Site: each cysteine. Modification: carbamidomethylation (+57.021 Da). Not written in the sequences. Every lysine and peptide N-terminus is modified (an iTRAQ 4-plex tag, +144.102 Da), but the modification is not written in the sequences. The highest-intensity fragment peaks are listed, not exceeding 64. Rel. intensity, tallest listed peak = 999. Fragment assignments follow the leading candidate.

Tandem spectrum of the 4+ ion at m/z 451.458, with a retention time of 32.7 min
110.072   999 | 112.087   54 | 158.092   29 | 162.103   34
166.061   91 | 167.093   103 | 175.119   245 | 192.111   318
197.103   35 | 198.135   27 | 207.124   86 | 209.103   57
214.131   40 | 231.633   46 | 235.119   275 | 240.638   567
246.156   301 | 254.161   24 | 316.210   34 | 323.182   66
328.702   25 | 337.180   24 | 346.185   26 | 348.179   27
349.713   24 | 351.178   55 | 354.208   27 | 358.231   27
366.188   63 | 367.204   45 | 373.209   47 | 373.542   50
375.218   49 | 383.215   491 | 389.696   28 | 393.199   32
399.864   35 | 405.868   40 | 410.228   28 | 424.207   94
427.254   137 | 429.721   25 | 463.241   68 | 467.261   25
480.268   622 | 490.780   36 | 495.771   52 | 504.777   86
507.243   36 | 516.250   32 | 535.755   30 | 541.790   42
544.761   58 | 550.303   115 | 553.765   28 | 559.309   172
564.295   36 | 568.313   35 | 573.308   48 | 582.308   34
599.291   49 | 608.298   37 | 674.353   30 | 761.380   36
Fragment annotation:
- 175.119: y(1)
- 246.156: y(2)
- 383.215: y(3)
- 192.111: y(3)(2+)
- 480.268: y(4)
- 240.638: y(4)(2+)
- 674.353: y(6)
- 761.380: y(7)
- 429.721: y(8)(2+)
- 358.231: b(2)
- 389.696: b(5)(2+)
- 158.092: y(1)-NH3
- 366.188: y(3)-NH3
- 463.241: y(4)-NH3
- 427.254: b(3)-H3PO4
- 214.131: b(3)-H3PO4(2+)
- 424.207: b(6)-H3PO4(2+)
- 516.250: b(8)-H3PO4(2+)
- 544.761: b(9)-H3PO4(2+)
- 207.124: int. HP-CO
- 209.103: int. HA
- 235.119: int. HP
- 254.161: int. PR
- 110.072: imm(H)
- 112.087: imm(R-NH3)
Possible sequences: {"GRS(+79.97)PRS(+79.97)PSGHPHAR": 0.99}
Modified residues: phosphorylation on S3 and phosphorylation on S6 | Formula: C65[13C]3H113N28[15N]O25P2 | Theoretical neutral mass: 1801.8009 Da | Matched intensity: 72% | Backbone bonds with an ion: 9 of 13 | Precursor neutral mass: 1801.803 Da

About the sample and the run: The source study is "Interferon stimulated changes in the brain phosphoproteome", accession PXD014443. Sample origin: Mus musculus. Recorded for this sample: material: primary astrocytes; extract: singly phosphorylated peptides; fraction: 2. The enzyme used for digestion was trypsin. Measurements were performed with Q Exactive as the instrument.